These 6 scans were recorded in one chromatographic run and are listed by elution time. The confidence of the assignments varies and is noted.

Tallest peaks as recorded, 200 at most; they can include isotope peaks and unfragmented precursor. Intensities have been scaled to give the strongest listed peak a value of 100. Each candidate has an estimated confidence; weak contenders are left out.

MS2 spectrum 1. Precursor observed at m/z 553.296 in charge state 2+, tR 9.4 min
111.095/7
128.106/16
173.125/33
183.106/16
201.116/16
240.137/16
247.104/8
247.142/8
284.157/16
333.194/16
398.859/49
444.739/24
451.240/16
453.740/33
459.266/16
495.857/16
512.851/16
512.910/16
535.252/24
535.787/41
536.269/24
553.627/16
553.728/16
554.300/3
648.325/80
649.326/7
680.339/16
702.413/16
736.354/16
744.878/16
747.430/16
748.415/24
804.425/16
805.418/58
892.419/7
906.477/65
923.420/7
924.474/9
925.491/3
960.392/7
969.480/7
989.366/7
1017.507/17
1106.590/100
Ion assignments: 333.194 [y(3)]; 535.252 [y(5)]; 648.325 [y(6)]; 804.425 [y(8)]; 284.157 [b(3)-H2O]; 649.326 [y(6) iso1]
Peptide call: VTTGVISDGTR
Chance of being right: 90%
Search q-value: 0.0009

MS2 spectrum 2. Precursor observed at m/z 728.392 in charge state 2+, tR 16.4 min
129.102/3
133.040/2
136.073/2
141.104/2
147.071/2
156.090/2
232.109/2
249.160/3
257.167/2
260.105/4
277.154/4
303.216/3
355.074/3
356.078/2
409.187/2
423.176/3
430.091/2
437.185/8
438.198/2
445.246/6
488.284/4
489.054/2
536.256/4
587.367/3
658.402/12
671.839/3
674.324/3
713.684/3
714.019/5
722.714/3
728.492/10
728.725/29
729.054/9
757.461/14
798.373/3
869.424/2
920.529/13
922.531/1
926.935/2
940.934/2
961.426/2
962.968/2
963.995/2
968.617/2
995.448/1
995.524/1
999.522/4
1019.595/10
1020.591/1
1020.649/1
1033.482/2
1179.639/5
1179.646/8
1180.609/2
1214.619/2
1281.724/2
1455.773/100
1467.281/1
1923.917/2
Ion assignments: 303.216 [y(2)]; 587.367 [y(5)]; 658.402 [y(6)]; 757.461 [y(7)]; 920.529 [y(8)]; 1019.595 [y(9)]; 1179.639 [y(10)]; 671.839 [y(11)^2]; 277.154 [b(2)]; 437.185 [b(3)]; 536.256 [b(4)]; 798.373 [b(6)]; 869.424 [b(7)]; 249.160 [a(2)]; 409.187 [a(3)]; 1455.773 [prec]; 136.073 [Imm-Y]; 1020.591 [y(9) iso1]
Peptide call: LYC(cam)VYVAVGQKR
Chance of being right: 99%
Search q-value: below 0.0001

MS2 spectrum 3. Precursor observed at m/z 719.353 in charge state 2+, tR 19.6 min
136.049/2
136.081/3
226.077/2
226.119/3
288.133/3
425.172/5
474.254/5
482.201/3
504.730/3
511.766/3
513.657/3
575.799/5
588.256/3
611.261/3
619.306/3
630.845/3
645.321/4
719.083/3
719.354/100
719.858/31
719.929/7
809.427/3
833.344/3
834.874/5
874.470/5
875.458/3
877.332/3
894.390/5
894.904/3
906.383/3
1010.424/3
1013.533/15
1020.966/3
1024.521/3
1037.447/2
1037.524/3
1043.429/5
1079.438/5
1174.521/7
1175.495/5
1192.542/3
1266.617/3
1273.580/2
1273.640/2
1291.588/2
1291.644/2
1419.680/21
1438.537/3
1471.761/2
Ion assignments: 809.427 [y(7)]; 1013.533 [y(9)]; 575.799 [y(10)^2]; 619.306 [y(11)^2]; 425.172 [b(4)]; 482.201 [b(5)]; 1079.438 [b(10)]; 1192.542 [b(11)]; 1291.588 [b(12)]; 1291.644 [y(12)-NH3]; 611.261 [b(6)-H2O]; 1174.521 [b(11)-H2O]; 1273.580 [b(12)-H2O]; 719.354 [prec^2]; 719.858 [prec^2 iso1]
Peptide call: EASHGFFESSLVK
Chance of being right: 99%
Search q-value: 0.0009

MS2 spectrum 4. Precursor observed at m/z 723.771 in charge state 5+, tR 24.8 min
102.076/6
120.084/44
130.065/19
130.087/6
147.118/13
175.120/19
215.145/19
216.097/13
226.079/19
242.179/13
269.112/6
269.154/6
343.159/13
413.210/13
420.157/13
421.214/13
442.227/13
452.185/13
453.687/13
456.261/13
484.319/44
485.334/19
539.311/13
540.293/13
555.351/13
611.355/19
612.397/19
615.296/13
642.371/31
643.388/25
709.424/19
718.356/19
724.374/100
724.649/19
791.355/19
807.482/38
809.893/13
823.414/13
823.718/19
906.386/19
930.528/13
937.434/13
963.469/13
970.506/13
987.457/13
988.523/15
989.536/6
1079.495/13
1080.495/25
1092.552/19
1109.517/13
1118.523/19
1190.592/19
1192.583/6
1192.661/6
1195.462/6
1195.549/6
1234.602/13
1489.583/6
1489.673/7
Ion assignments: 413.210 [y(3)]; 791.355 [y(6)]; 906.386 [y(7)]; 453.687 [y(7)^2]; 1118.523 [y(9)]; 1489.673 [y(12)]; 611.355 [b(5)]; 807.482 [b(7)]; 130.087 [y(1)-NH3]
Peptide call: VKHFVPVVNQIEYHPQLPQQDLVDFC(cam)AEHK
Chance of being right: 60%

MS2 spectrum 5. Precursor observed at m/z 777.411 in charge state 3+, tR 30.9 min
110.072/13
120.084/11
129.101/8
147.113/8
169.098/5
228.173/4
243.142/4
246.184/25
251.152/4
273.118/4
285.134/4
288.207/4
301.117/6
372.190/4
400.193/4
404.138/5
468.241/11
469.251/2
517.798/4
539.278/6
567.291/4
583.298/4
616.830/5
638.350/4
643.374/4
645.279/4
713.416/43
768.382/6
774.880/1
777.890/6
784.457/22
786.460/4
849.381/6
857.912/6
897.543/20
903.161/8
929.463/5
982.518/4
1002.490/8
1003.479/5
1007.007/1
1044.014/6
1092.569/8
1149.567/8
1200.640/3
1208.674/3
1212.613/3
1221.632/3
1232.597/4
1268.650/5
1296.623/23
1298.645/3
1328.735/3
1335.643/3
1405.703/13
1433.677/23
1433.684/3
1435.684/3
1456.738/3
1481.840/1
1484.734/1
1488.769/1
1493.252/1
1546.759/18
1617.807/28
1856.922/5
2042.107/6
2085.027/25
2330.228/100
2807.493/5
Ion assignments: 147.113 [y(1)]; 246.184 [y(2)]; 713.416 [y(7)]; 784.457 [y(8)]; 897.543 [y(9)]; 517.798 [y(10)^2]; 1328.735 [y(12)]; 2042.107 [y(18)]; 404.138 [b(4)]; 1002.490 [b(9)]; 1149.567 [b(10)]; 1296.623 [b(11)]; 1433.684 [b(12)]; 1546.759 [b(13)]; 1617.807 [b(14)]; 1856.922 [b(17)]; 2085.027 [b(19)]; 1092.569 [b(20)^2]; 129.101 [y(1)-H2O]; 228.173 [y(2)-H2O]; 2330.228 [prec]; 169.098 [int. AP]; 251.152 [int. HL]; 285.134 [int. FH]; 110.072 [Imm-H]
Peptide call: SSNDLLTRDFFHLAPAAIDVK
Chance of being right: 99%
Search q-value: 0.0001

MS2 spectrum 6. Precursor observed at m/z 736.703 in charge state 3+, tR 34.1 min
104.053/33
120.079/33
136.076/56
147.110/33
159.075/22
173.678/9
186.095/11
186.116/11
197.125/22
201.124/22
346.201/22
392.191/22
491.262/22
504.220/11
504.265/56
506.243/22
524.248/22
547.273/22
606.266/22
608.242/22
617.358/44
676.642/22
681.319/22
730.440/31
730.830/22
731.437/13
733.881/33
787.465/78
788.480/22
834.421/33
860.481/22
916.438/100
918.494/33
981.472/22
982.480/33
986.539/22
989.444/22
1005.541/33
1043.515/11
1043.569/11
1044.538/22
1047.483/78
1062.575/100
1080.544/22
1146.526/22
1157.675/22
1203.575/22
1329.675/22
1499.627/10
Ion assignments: 617.358 [y(7)]; 730.440 [y(8)]; 787.465 [y(9)]; 918.494 [y(10)]; 1005.541 [y(11)]; 1062.575 [y(12)]; 916.438 [b(7)]; 1047.483 [b(8)]; 524.248 [b(8)^2]; 1146.526 [b(9)]; 1203.575 [b(10)]; 201.124 [y(2)-NH3]; 1044.538 [y(12)-H2O]; 730.830 [b(13)-H2O^2]; 159.075 [int. SA]; 104.053 [Imm-M]; 120.079 [Imm-F]; 136.076 [Imm-Y]; 731.437 [y(8) iso1]
Peptide call: SRNFTYFMVGSMGLLSAAGAK
Chance of being right: 90%
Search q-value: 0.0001

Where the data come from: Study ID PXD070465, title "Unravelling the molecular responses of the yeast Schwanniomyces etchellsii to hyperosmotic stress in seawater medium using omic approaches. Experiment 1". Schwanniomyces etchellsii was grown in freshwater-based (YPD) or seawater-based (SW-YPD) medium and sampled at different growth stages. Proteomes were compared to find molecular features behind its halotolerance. Sample conditions: organism: Schwanniomyces etchellsii; strain: CECT 11406; material: yeast cells. Cleavage enzyme: trypsin. The experiment used TripleTOF 6600+ as its mass spectrometer.